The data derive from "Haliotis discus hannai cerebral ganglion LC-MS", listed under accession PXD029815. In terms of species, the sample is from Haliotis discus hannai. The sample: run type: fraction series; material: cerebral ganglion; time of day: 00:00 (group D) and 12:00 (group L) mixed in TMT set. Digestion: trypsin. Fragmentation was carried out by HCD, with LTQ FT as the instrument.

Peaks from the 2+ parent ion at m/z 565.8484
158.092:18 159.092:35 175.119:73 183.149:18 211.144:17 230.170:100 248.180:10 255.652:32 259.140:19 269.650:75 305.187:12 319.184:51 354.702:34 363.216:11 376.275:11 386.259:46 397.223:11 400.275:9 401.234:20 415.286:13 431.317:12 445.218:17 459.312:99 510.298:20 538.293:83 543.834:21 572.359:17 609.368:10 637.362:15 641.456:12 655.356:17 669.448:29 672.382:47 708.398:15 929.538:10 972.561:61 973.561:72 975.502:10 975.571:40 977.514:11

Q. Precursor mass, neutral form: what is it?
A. A neutral mass of 1129.682 Da follows from (m/z − 1.00728) × 2.

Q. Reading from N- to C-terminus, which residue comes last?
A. R, arginine.

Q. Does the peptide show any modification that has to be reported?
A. Yes. On the peptide: a TMT 6/10/11-plex tag on K2.

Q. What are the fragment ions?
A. 158.092 -> y1-NH3; 159.092 -> imm W; 175.119 -> y1; 230.170 -> intact tag; 259.140 -> y2-NH3; 397.223 -> int. PLW; 431.317 -> a2; 445.218 -> y3-NH3; 459.312 -> b2; 641.456 -> a4; 655.356 -> y5-NH3; 669.448 -> b4; 672.382 -> y5

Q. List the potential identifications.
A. TK[TMT6plex]PLWTR
Chance of being right: 0.90